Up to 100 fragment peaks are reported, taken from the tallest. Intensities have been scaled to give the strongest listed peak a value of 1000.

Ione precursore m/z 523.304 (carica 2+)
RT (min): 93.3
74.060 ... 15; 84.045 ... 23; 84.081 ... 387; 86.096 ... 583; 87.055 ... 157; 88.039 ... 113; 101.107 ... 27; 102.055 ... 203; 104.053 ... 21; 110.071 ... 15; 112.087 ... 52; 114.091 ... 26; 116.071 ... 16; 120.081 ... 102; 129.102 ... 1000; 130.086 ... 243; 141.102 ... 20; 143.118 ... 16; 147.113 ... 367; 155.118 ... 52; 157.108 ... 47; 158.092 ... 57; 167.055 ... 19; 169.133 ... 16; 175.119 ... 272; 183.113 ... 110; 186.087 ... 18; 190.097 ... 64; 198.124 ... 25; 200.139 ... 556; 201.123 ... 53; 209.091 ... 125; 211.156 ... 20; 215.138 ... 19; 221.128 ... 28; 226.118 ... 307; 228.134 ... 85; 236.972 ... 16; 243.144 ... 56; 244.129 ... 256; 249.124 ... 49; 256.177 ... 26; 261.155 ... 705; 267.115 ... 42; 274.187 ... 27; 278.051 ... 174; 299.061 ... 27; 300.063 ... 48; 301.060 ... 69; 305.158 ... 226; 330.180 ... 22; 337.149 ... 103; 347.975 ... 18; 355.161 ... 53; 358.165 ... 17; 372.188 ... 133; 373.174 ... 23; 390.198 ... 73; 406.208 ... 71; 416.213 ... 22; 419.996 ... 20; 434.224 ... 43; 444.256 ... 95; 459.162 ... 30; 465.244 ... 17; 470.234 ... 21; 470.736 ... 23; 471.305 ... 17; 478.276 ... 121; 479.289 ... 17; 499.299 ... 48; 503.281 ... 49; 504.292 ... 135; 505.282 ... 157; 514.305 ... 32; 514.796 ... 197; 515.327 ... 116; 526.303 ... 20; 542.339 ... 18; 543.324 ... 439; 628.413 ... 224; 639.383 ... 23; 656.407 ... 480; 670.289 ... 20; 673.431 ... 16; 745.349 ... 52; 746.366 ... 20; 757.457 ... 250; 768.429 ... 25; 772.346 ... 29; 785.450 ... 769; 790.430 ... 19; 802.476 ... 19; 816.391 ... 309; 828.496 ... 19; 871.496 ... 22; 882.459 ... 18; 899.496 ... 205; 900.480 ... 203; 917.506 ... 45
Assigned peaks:
- y_1 +K, 147.11
- y_2 +N, 261.16
- y_3 +E, 390.20
- y_4 +L, 503.28
- y_7 +STV, 790.43
- b_2 +RV, 256.18
- b_4 +ST, 444.26
- b_5 +V, 543.32
- b_6 +L, 656.41
- b_7 +E, 785.45
- b_8 +N, 899.50
- y_1-H2O, 129.10
- y_1-NH3, 130.09
- y_2-H2O, 243.14
- y_2-NH3, 244.13
- y_3-H2O, 372.19
- y_3-NH3, 373.17
- b_5-NH3, 526.30
- b_6-NH3, 639.38
- b_7-NH3, 768.43
- b_8-NH3, 882.46
- a_5, 515.33
- a_6, 628.41
- a_7, 757.46
- a_8, 871.50
- TV-H2O internal, 183.11
- TV internal, 201.12
- Imm-T, 74.06
- Imm-E-H2O, 84.05
- Imm-K-NH3, 84.08
- Imm-L/I, 86.10
- Imm-N, 87.06
- Imm-K, 101.11
- Imm-E, 102.06
- Imm-R-NH3, 112.09
Plausible peptides:
1) RVSTVLENK (0.99)
Mods: none
Explained intensity: 61%
Bond coverage: 6 of 8
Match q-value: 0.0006
Measured neutral mass: 1044.593 Da
Order not shown by the fragments: R1-V2, S3-T4

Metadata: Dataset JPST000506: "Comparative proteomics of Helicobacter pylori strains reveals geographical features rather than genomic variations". Peptides were produced with trypsin as the protease.